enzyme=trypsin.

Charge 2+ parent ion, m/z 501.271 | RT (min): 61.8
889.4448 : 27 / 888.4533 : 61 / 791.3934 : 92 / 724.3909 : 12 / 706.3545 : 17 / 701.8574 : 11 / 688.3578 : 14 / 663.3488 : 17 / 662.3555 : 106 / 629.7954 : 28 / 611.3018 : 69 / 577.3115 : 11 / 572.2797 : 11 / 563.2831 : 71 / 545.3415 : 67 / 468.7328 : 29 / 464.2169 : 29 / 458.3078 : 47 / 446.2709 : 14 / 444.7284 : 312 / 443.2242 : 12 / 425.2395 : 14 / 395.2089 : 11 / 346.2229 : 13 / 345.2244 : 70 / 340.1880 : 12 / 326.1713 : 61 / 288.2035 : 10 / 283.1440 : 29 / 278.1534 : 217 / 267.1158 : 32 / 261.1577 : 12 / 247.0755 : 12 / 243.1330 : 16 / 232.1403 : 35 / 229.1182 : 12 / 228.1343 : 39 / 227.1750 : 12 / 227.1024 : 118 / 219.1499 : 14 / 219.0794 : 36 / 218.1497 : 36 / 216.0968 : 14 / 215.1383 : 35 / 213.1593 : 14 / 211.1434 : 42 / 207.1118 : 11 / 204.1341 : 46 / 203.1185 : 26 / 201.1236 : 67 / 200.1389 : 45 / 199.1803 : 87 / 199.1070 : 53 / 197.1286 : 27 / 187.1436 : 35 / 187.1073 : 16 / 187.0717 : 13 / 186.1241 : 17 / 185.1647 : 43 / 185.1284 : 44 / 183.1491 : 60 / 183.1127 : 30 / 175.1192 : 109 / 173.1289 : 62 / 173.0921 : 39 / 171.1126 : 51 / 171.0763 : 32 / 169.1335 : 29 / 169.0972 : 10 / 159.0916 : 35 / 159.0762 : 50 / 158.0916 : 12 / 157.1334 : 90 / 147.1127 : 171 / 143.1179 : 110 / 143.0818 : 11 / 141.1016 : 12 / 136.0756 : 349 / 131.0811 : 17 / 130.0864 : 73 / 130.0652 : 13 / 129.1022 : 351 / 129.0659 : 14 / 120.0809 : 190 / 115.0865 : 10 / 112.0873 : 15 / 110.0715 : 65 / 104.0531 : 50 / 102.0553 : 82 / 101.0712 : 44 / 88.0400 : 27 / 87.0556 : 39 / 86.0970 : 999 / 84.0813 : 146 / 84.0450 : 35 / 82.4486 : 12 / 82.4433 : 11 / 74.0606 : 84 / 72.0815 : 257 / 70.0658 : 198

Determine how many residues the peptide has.
The peptide is 9 residues long.

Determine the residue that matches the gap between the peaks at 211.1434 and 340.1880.
Here the gap is 129.0446, a match for glutamate (E) with its residue mass of 129.0426.

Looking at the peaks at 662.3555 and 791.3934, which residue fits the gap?
The gap is 129.0379, which matches glutamate (E), residue mass 129.0426.

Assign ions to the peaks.
y1 = 147.1127, y2 = 278.1534, y4 = 464.2169, y5 = 563.2831, y6 = 662.3555, y7 = 791.3934, y8 = 888.4533, y8 2+ = 444.7284, b2 = 211.1434, b3 = 340.1880, b7 = 724.3909, y1-H2O = 129.1022, y1-NH3 = 130.0864, a2 = 183.1491, int(DA-CO) = 159.0762, int(DA) = 187.0717, int(PE-CO) = 199.1070, int(EV-CO) = 201.1236, int(PE) = 227.1024, int(EV) = 229.1182, int(PEV) = 326.1713, int(PEVV) = 425.2395, int(PEVVDA) = 611.3018, Imm-P = 70.0658, Imm-V = 72.0815, Imm-E-H2O = 84.0450, Imm-K-NH3 = 84.0813, Imm-L/I = 86.0970, Imm-D = 88.0400, Imm-E = 102.0553, Imm-M = 104.0531

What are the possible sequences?
LPEVVDAMK
Confidence: confident
Other contenders: none close

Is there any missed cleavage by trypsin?
None.

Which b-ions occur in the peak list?
b2, b3 and b7.

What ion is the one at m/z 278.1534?
m/z 278.1534: y2, the last 2 residues (MK), charge 1+.

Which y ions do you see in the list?
y1, y2, y4, y5, y6, y7 and y8.